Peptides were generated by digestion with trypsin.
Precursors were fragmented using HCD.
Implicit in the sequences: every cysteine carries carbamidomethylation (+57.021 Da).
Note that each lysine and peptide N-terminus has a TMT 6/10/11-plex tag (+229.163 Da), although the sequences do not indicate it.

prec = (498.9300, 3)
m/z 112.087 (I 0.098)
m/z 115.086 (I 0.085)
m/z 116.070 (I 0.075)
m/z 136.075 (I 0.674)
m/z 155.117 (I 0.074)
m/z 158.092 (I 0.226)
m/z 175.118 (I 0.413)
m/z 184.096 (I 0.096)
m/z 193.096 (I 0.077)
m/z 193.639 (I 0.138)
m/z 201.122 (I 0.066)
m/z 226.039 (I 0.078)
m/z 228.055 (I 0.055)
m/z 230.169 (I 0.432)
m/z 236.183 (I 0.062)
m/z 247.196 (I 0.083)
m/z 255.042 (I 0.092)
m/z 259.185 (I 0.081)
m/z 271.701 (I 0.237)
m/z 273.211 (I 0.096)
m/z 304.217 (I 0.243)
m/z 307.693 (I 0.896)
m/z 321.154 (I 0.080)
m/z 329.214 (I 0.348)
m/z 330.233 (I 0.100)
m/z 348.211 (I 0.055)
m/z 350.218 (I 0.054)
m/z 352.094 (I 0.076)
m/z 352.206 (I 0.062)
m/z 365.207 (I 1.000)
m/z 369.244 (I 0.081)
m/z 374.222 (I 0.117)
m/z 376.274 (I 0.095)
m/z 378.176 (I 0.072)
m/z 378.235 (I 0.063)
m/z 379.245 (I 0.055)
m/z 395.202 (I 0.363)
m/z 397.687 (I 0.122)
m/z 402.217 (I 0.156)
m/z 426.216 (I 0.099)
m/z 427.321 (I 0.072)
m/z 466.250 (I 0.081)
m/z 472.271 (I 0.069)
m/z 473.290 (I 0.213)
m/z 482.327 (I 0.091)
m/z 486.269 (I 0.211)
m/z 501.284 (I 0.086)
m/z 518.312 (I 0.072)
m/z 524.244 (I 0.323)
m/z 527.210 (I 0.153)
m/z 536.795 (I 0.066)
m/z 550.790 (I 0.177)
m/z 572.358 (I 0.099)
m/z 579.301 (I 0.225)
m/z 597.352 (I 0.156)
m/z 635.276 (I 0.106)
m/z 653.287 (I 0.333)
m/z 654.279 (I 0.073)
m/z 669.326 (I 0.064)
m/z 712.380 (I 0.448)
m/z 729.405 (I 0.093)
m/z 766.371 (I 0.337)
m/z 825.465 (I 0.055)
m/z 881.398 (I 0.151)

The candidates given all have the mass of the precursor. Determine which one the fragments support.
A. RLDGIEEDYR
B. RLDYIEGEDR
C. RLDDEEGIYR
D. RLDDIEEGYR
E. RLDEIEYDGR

Select D (RLDDIEEGYR). Per candidate, the matched b and y ions number 5 for A, 4 for B, 8 for C, 13 for D and 4 for E.

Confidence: 99%
Ions assigned:
imm R-NH3: 112.087
imm Y: 136.075
y1-NH3: 158.092
y1: 175.118
b1 2+: 193.639
intact tag: 230.169
b3 2+: 307.693
y2-NH3: 321.154
b4 2+: 365.207
y3-NH3: 378.176
y3: 395.202
b2-NH3: 482.327
b6 2+: 486.269
y4: 524.244
b7 2+: 550.790
b8 2+: 579.301
b3-NH3: 597.352
y5-H2O: 635.276
y5: 653.287
b4-NH3: 712.380
b4: 729.405
y6: 766.371
b5-NH3: 825.465
y7: 881.398